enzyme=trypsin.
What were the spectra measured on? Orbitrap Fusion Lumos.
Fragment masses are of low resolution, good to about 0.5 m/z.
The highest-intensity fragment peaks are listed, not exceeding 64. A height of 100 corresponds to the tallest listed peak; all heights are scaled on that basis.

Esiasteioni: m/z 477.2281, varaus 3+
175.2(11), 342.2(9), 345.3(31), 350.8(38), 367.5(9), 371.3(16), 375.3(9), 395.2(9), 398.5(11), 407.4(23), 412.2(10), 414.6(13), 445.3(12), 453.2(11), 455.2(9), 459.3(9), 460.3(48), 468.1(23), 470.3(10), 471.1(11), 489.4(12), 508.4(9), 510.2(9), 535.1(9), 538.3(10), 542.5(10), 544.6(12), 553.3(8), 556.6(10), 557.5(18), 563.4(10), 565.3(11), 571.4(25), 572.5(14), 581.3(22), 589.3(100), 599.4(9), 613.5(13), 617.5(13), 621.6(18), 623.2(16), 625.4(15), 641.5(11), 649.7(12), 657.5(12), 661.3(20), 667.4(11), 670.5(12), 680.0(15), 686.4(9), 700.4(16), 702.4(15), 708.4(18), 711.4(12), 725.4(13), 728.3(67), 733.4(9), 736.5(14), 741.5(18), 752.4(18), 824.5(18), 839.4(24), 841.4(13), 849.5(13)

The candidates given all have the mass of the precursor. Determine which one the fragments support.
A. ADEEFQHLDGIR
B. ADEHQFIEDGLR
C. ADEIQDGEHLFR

Candidate B. The matched b and y ions number 7 for A, 14 for B and 5 for C.

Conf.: 99%
Interpreted peaks:
589.3 y5
728.3 b6
460.3 y4
345.3 y3
571.4 y5-H2O
581.3 b5
702.4 y6
680.0 y11 2+
841.4 b7
849.5 y7
489.4 y8 2+
453.2 b4
175.2 y1
553.3 a5